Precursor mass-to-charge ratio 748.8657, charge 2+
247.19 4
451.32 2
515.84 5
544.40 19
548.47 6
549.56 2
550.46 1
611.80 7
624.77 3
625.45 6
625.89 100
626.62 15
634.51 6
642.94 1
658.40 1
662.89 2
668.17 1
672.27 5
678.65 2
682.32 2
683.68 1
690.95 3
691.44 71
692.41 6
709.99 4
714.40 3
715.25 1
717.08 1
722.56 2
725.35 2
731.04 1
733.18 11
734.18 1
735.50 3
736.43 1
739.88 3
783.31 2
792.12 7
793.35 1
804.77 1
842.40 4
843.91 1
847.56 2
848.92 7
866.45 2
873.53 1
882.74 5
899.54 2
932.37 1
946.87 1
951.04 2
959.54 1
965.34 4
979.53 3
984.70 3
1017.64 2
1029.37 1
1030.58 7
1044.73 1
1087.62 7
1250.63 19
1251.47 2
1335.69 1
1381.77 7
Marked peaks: 247.19 [y2]; 714.40 [b3]; 842.40 [b4]; 899.54 [b5]; 1030.58 [b6]; 1087.62 [b7]; 1250.63 [b8]; 1381.77 [b9]; 739.88 [precursor-H2O^2+]; 715.25 [b3 13C]; 1251.47 [b8 13C]
Proposed sequence: (+304.21)-YFVQGMGYMP - 90%
Mods: a TMTpro tag on the N-terminus
Theoretical neutral mass: 1495.7164 Da
Intensity explained: 14%
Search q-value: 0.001
From protein: Protein NDRG1 (Ndrg1, Q62433)
Location: 307-316
Taxon: Mus musculus
Observed mass: 1495.717 Da

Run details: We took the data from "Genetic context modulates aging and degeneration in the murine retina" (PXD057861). This sample is of Mus musculus origin. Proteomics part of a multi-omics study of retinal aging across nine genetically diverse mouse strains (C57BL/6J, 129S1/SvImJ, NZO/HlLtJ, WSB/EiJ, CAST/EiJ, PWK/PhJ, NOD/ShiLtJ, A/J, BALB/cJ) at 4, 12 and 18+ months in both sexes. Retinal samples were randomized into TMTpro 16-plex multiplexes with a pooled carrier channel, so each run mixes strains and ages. Sample details: material: retina; mixed conditions: nine mouse strains at 4, 12 and 18 months, both sexes, plus pooled carrier channel. Digestion protease: trypsin. Acquisition: CID on Orbitrap Eclipse. Low-resolution MS/MS; allow 0.5 m/z on fragment masses.